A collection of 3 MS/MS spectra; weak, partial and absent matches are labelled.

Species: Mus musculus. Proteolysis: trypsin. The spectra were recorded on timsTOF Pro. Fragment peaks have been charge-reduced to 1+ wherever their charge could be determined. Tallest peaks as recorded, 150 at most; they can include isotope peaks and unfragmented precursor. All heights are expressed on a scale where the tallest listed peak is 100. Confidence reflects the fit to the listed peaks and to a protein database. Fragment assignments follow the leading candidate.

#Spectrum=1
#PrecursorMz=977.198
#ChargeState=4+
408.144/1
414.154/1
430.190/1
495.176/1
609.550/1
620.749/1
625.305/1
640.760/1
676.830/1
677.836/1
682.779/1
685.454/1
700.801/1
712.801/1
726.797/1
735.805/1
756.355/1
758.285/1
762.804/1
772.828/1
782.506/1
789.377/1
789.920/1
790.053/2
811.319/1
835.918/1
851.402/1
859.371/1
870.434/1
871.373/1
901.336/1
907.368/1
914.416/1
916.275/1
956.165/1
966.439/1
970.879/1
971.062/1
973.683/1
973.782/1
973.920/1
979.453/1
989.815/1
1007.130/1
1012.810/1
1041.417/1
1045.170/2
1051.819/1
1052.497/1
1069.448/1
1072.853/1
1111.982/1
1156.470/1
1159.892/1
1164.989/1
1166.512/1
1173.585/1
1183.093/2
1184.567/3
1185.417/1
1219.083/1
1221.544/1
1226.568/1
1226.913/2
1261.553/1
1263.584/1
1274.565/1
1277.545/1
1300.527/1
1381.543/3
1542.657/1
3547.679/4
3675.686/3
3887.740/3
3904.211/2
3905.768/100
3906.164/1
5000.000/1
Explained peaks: y5 = 625.305, y6 = 756.355, y7 = 871.373, y12^2+ = 676.830, y21^2+ = 1183.093, y32 = 3547.679, y33 = 3675.686, b4 = 430.190, b9 = 1041.417, b13^2+ = 735.805, b21^2+ = 1164.989, b23^2+ = 1277.545, b7-NH3 = 758.285, b11-H2O^2+ = 640.760, b12-H2O = 1381.543, b13-H2O^2+ = 726.797, b14-NH3^2+ = 762.804, b21-NH3^2+ = 1156.470, parent = 3905.768
Candidates, best first:
  TEQASEEHEQETAAPEHEGTHPKPVLTADMPHSER (0.60)

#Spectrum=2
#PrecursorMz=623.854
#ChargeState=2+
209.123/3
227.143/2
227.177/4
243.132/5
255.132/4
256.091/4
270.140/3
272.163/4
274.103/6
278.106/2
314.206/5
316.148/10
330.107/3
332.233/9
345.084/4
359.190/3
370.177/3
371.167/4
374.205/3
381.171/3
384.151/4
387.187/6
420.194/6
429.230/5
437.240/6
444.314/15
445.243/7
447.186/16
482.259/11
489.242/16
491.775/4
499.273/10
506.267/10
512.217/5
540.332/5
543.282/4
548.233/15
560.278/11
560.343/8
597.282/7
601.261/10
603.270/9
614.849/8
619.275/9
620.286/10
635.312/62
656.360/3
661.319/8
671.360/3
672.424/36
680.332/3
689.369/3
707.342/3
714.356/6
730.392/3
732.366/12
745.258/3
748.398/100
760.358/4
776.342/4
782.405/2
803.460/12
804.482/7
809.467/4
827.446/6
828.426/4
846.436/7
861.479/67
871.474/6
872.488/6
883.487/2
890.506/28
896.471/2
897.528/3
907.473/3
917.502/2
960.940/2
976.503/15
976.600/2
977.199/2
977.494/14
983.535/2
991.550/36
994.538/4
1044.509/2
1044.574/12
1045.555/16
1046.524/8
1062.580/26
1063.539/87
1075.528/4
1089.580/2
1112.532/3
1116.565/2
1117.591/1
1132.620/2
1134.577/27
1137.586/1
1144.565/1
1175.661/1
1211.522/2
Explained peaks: y4 = 444.314, y6 = 672.424, y7 = 803.460, y9 = 991.550, y10 = 1062.580, y11 = 1175.661, y3-NH3 = 314.206, y8-H2O = 872.488, y8-NH3^2+ = 437.240, y10-H2O = 1044.574, y10-NH3 = 1045.555, parent-H2O^2+ = 614.849, internal-SMLD = 447.186
Candidates, best first:
  ALATSMLDILAK (0.99)
Mods: none | Calculated mass: 1245.7003 Da | Bonds covered: 6 of 11 | Organism: Mus musculus

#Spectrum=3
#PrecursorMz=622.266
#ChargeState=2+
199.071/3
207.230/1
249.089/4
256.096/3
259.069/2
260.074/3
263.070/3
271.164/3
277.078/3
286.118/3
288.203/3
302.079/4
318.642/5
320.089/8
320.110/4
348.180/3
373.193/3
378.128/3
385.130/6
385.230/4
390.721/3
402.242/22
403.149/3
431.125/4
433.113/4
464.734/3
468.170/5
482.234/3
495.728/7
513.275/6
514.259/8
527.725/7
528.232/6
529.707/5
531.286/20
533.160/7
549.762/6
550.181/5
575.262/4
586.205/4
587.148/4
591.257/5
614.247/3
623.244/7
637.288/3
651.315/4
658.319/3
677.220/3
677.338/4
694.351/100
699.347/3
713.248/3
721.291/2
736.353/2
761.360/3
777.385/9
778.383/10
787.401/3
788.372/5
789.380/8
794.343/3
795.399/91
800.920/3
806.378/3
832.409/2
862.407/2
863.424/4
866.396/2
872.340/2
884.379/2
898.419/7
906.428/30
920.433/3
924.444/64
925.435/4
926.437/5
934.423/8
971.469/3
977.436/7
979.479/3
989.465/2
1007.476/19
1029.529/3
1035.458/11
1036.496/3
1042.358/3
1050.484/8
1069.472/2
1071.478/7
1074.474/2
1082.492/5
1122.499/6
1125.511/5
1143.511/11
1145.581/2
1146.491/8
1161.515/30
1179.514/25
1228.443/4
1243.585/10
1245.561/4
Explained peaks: y2 = 288.203, y3 = 402.242, y4 = 531.286, y5 = 694.351, y6 = 795.399, y7 = 924.444, y8 = 1071.478, b3 = 320.089, b5 = 550.181, b6 = 713.248, y4-H2O = 513.275, y4-NH3 = 514.259, y6-H2O = 777.385, y6-NH3 = 778.383, y7-H2O = 906.428, y8-CH4SO = 1007.476, y8-NH3^2+ = 527.725, y9-CH4SO = 1122.499, b3-H2O = 302.079, b4-H2O = 431.125, internal-DM(ox) = 263.070
Candidates, best first:
  GDM(ox)ETYENIR (0.99)
Mods: oxidation on M3 | Calculated mass: 1242.5187 Da | Bonds covered: 7 of 9 | Organism: Mus musculus